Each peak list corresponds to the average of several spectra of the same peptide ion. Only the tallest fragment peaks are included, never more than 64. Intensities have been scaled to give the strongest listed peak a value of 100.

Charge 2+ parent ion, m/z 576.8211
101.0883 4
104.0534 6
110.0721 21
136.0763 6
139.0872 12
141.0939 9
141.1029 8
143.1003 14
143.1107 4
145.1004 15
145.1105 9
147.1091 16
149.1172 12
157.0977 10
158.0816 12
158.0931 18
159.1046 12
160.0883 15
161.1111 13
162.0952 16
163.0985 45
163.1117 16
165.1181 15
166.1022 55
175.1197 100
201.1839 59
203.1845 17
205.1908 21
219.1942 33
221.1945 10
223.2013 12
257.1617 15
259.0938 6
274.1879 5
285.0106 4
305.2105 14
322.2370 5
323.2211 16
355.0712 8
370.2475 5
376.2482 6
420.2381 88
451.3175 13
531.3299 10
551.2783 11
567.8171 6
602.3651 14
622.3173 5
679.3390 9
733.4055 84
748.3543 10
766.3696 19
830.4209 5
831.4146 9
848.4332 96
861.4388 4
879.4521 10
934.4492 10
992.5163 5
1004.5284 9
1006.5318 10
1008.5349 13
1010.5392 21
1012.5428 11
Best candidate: [iTRAQ8plex]-N[Deamidated]MAGSLVR
Probability: 99%
Backbone bonds with an ion: 7 of 7
From protein: Large ribosomal subunit protein bL17 (rplQ, P0AG44)
Protein positions: 23-30
Matched peaks:
immonium M	104.0534
y1-NH3	158.0931
y1	175.1197
y2-NH3	257.1617
y2	274.1879
whole tag	305.2105
y3-NH3	370.2475
b1	420.2381
y5	531.3299
b2	551.2783
prec-H2O²⁺	567.8171
y6	602.3651
b3	622.3173
b4	679.3390
y7	733.4055
b5-H2O	748.3543
b5	766.3696
b6-H2O	861.4388
b6	879.4521

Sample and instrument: The sample under study is from Escherichia coli. Fragmentation mode: HCD.